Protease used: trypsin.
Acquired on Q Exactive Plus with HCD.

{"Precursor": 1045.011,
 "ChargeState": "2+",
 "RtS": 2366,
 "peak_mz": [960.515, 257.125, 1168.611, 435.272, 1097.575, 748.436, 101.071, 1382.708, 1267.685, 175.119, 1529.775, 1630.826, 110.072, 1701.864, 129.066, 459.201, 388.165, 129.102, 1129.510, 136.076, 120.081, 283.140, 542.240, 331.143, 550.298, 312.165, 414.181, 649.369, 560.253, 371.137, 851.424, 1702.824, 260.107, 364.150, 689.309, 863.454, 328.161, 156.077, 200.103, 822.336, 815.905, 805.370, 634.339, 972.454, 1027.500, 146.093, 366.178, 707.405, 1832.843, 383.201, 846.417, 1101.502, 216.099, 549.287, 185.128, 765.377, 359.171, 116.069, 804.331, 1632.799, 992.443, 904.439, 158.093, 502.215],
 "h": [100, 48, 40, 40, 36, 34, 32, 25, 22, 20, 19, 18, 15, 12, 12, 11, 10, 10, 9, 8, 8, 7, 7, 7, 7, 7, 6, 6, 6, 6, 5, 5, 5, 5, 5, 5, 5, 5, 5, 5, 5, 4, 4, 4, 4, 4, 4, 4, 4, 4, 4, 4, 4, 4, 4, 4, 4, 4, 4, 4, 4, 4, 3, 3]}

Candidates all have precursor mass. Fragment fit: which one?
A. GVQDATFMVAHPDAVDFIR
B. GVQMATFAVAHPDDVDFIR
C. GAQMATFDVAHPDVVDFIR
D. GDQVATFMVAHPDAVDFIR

GAQMATFDVAHPDVVDFIR, choice C.

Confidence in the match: near certain, 99%
Peak annotations:
101.071,a2
110.072,imm. H
120.081,imm. F
129.066,b2
158.093,y1-NH3
175.119,y1
200.103,internal AQ
257.125,b3
260.107,internal QM
331.143,internal AQM
364.150,internal TFD
371.137,b4-NH3
388.165,b4
435.272,y3
459.201,b5
542.240,b6-H2O
549.287,y9^2+
550.298,y4
560.253,b6
634.339,y11^2+
649.369,y5
689.309,b7-H2O
748.436,y6
804.331,b8-H2O
822.336,b8
851.424,y15^2+
863.454,y7
960.515,y8
992.443,b10
1097.575,y9
1129.510,b11
1168.611,y10
1267.685,y11
1382.708,y12
1529.775,y13
1630.826,y14
1701.864,y15